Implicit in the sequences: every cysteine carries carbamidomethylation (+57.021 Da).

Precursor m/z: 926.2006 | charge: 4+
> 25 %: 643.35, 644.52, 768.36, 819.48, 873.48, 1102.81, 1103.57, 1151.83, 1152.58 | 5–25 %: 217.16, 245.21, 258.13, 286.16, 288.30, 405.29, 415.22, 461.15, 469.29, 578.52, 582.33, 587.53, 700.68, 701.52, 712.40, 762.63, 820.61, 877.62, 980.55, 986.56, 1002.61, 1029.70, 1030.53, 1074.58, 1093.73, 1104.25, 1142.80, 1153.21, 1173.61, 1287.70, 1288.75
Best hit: no reliable match
Precursor neutral mass: 3700.773 Da

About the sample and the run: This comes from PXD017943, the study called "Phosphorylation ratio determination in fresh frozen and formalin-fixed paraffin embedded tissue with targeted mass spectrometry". The sample comes from Homo sapiens. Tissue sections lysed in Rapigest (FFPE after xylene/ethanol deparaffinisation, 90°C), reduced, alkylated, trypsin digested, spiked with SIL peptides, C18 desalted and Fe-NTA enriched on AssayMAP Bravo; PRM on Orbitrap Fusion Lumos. Conditions of this sample: material: fresh frozen brain tissue; clinical group: normal brain. The instrument in this experiment was Orbitrap Fusion Lumos. Fragments were measured at unit resolution, so match them within 0.5 m/z.